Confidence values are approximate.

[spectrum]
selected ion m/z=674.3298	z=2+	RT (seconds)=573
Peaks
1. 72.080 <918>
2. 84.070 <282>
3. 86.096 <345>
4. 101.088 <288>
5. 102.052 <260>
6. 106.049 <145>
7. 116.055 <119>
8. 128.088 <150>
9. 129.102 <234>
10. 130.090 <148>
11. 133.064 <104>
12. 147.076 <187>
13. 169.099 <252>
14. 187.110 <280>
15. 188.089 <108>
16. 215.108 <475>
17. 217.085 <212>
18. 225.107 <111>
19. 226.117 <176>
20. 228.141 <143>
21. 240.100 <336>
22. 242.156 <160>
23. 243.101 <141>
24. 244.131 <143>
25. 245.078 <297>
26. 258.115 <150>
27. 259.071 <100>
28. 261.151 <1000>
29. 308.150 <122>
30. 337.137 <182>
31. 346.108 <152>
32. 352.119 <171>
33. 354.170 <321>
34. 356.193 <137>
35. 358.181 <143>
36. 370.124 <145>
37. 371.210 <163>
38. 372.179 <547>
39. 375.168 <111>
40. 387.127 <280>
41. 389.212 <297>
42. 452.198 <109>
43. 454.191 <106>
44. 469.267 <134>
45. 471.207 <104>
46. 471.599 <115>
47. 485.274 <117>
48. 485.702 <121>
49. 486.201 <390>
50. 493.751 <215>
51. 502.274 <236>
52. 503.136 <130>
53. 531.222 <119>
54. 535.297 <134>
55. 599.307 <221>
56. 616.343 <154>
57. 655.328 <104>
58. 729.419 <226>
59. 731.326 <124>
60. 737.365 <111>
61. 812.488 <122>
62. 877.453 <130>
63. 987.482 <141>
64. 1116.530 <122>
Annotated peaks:
261.151 y2
389.212 y3
616.343 y5
729.419 y6
215.108 b2
129.102 y1-H2O
130.090 y1-NH3
244.131 y2-NH3
372.179 y3-NH3
485.274 y4-NH3
599.307 y5-NH3
987.482 y8-NH3
1116.530 y9-NH3
454.191 b4-H2O
187.110 a2
356.193 int(NIQ)
375.168 int(M(ox)LN)
469.267 int(LNIQ)
72.080 imm V
86.096 imm L/I
102.052 imm E
Peptide: VDEQM(ox)LNIQNK
ID confidence: high
Mods: oxidation on M5
Elemental formula: C55H94N16O21S
Share of listed intensity explained: 45%
Backbone bonds with an ion: 5 of 10
Order not shown by the fragments: V1-D2, E3-M5, N7-I8, N10-K11

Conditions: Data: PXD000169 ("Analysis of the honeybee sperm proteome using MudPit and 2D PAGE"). This one is from Apis mellifera. Conditions of this sample: material: sperm; time: adult male, 2-3 weeks after emergence; method: MudPIT, strong cation exchange then C18, Agilent QTOF. Protease for the digest: trypsin.